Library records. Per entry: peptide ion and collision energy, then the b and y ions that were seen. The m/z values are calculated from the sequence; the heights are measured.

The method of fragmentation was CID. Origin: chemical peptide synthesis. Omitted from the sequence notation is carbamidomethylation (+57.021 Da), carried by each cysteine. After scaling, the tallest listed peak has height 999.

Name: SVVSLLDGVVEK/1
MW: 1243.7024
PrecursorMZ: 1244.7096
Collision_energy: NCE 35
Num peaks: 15
375.224 40 y3
474.292 50 y4
486.292 60 b5
531.314 999 y5
599.376 60 b6
646.341 270 y6
714.403 60 b7
759.425 210 y7
771.425 160 b8
870.493 270 b9
872.509 130 y8
959.541 240 y9
969.562 110 b10
1058.609 140 y10
1098.604 50 b11

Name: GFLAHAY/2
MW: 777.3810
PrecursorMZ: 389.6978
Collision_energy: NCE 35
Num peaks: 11
182.081 40 y1
205.097 400 b2
231.111 10 y4^2
253.118 20 y2
287.653 80 y5^2
318.181 240 b3
361.187 40 y6^2
461.214 500 y4
526.277 20 b5
574.298 999 y5
597.314 40 b6

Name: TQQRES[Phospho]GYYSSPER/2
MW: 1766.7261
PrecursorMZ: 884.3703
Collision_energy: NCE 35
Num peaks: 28
401.214 200 y3
434.171 50 b7^2
488.246 270 y4
514.273 110 b4
515.703 10 b8^2
563.216 40 y9^2
575.278 350 y5
597.235 60 b9^2
643.316 260 b5
684.267 10 b11^2
705.788 320 y11^2
732.793 10 b12^2
738.342 400 y6
769.817 110 y12^2
797.315 30 b13^2
810.314 90 b6
833.846 10 y13^2
867.336 230 b7
901.405 80 y7
958.427 999 y8
1030.399 150 b8
1125.425 200 y9
1193.462 210 b9
1254.467 20 y10
1280.494 50 b10
1367.526 40 b11
1410.569 20 y11
1593.622 90 b13

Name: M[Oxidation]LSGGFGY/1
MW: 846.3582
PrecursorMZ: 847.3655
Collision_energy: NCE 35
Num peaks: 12
239.103 10 y2
261.127 50 b2
348.159 80 b3
386.171 100 y3
405.180 70 b4
443.193 40 y4
462.202 170 b5
500.214 340 y5
587.246 729 y6
609.270 999 b6
666.292 759 b7
700.330 70 y7

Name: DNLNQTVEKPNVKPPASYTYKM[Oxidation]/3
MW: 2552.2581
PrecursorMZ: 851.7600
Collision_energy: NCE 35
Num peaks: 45
294.148 40 y2
343.161 60 b3
440.199 40 y7^2
457.212 70 y3
488.726 30 y8^2
537.252 519 y9^2
558.259 30 y4
570.288 20 b10^2
585.263 80 b5
601.300 150 y10^2
627.310 20 b11^2
650.834 60 y11^2
676.844 70 b12^2
686.310 130 b6
721.323 50 y5
740.891 50 b13^2
756.382 290 y13^2
785.379 130 b7
789.418 100 b14^2
808.355 90 y6
820.429 480 y14^2
837.944 40 b15^2
879.392 70 y7
884.951 220 y15^2
914.421 70 b8
916.979 20 b17^2
934.485 210 y16^2
976.444 190 y8
985.009 390 y17^2
998.510 50 b18^2
1042.516 40 b9
1049.038 170 y18^2
1073.497 999 y9
1106.059 320 y19^2
1130.566 220 b20^2
1139.569 30 b10
1162.601 60 y20^2
1194.613 400 b21^2
1201.592 80 y10
1219.623 20 y21^2
1253.612 30 b11
1300.661 20 y11
1352.680 120 b12
1480.775 220 b13
1511.756 20 y13